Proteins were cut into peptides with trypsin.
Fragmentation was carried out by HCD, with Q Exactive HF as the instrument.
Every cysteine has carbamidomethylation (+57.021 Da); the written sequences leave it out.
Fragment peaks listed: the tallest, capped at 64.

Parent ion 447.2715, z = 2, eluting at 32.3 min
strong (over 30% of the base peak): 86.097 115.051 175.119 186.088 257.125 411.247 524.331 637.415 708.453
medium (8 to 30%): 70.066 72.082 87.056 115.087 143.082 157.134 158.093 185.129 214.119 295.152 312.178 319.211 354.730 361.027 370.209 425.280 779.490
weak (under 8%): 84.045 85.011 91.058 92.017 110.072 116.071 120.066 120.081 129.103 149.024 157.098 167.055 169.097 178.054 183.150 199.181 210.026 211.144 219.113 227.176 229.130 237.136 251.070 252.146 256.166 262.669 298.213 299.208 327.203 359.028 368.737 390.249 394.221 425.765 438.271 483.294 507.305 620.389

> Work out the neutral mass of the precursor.
It is 892.528 Da, since (m/z − 1.00728) × 2 gives that value.

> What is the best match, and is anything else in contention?
(+43.01)-AAALLVHR (prob. 90%)

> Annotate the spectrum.
- y1 +R, 175.12
- y2 +H, 312.18
- y3 +V, 411.25
- y4 +L, 524.33
- y4++, 262.67
- y5 +L, 637.42
- y5++, 319.21
- y6 +A, 708.45
- y6++, 354.73
- y7 +A, 779.49
- y7++, 390.25
- b1 +(+43.01)-A, 115.05
- b2 +A, 186.09
- b3 +A, 257.13
- b4 +L, 370.21
- b5 +L, 483.29
- y2-NH3, 295.15
- y3-NH3, 394.22
- y4-NH3, 507.31
- y5-NH3, 620.39
- a1, 87.06
- a2, 158.09
- a3, 229.13
- AA-CO internal, 115.09
- AA internal, 143.08
- AL-CO internal, 157.13
- AL internal, 185.13
- LL-CO internal, 199.18
- LL internal, 227.18
- VH internal, 237.14
- AAL internal, 256.17
- ALL internal, 298.21
- Imm-V, 72.08
- Imm-L/I, 86.10
- Imm-H, 110.07